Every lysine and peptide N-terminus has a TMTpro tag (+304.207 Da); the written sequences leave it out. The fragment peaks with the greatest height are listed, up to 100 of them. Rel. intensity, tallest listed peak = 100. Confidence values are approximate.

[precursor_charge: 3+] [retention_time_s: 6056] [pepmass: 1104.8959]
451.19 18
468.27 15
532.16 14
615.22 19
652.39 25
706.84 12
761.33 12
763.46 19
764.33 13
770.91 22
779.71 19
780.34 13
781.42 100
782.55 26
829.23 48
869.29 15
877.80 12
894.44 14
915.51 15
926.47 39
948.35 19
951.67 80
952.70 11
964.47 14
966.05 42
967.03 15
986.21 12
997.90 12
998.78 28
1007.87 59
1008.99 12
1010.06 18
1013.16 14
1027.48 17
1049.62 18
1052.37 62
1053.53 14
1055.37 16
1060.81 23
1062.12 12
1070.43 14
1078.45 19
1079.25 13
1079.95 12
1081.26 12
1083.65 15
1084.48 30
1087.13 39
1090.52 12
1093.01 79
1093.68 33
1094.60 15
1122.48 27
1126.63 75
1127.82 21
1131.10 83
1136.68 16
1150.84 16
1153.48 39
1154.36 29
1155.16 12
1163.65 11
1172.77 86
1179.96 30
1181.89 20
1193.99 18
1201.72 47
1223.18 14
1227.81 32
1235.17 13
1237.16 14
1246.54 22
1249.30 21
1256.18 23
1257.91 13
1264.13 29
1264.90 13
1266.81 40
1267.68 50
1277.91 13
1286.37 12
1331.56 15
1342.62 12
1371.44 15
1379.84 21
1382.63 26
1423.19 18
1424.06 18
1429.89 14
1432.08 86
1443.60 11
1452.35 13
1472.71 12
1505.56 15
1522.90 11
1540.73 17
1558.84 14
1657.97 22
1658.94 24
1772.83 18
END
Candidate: YFPDVTVTW(+15.99)EVDGTTQTTGIENSK
Probability: 90%
Mods: oxidation on W9 | Formula: C135[13C]14H228N30[15N]4O50 | Theoretical neutral mass: 3311.6695 Da | Precursor error: -1.1 ppm | Share of listed intensity explained: 49% | Precursor neutral mass: 3311.666 Da | Residues whose order the peaks leave open: P3-V5, T15-Q16, N22-S23
Fragment annotation:
m/z 451.19: y(1)
m/z 468.27: b(1)
m/z 615.22: b(2)
m/z 652.39: y(3)
m/z 763.46: y(4)-H2O
m/z 770.91: y(12)++
m/z 781.42: y(4)
m/z 782.55: y(4) iso1
m/z 894.44: y(5)
m/z 915.51: b(13)++
m/z 926.47: b(5)
m/z 951.67: y(6)
m/z 952.70: y(6) iso1
m/z 966.05: b(14)++
m/z 1027.48: b(6)
m/z 1052.37: y(7)
m/z 1053.53: y(7) iso1
m/z 1126.63: b(7)
m/z 1127.82: b(7) iso1
m/z 1131.10: b(17)++
m/z 1153.48: y(8)
m/z 1154.36: y(8) iso1
m/z 1172.77: b(18)-H2O++
m/z 1181.89: b(18)++
m/z 1193.99: y(19)++
m/z 1227.81: b(8)
m/z 1266.81: b(20)++
m/z 1382.63: y(10)
m/z 1429.89: b(9)
m/z 1432.08: b(23)++
m/z 1540.73: y(12) or b(10)-H2O
m/z 1558.84: b(10)
m/z 1657.97: b(11)
m/z 1658.94: b(11) iso1
m/z 1772.83: b(12)

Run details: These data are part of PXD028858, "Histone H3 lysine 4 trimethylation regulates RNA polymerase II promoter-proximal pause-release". The specimen is from Mus musculus. Digestion enzyme: trypsin. Which instrument and fragmentation? Orbitrap Fusion Lumos and CID. Fragments were measured at unit resolution, so match them within 0.5 m/z.